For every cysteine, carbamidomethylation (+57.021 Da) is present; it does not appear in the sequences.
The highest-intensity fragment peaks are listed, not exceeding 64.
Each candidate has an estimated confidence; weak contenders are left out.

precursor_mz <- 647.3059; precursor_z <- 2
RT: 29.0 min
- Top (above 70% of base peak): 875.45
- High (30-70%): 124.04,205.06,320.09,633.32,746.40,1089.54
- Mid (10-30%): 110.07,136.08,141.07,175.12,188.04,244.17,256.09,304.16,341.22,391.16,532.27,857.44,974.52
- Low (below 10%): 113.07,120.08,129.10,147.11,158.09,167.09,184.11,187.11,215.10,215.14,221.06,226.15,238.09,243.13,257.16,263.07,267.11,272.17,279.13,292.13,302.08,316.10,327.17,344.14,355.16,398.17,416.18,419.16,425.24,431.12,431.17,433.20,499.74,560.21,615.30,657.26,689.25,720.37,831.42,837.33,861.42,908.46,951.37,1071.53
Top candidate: GM(ox)DVELTVEER
How sure: very high
Alternatives: none
Modifications: oxidation on M2; Protein: 14-3-3 protein epsilon (YWHAE, P62258); Position in protein: 32-42; Measured neutral mass: 1292.597 Da; Stretches of unproven order: G1-M2
Annotated peaks:
141.07	b2-CH4SO
158.09	y1-NH3
175.12	y1
187.11	DV-CO internal
205.06	b2
215.10	DV internal
215.14	LT internal
243.13	EL internal
256.09	b3-CH4SO
263.07	M(ox)D internal
302.08	b3-H2O
304.16	y2
320.09	b3
344.14	DVE internal
355.16	b4-CH4SO
391.16	a4
416.18	y3-NH3
419.16	b4
433.20	y3
532.27	y4
615.30	y5-H2O
633.32	y5
746.40	y6
857.44	y7-H2O
875.45	y7
974.52	y8
1071.53	y9-H2O
1089.54	y9

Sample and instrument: The sample is from Homo sapiens. Sample conditions: clinical group: histologically normal; time: adult; material: kidney; extract: basic reversed-phase peptide fractionation; method: basic reversed-phase fractionation, LTQ Orbitrap Velos; fraction: 11. The experiment used HCD for fragmentation.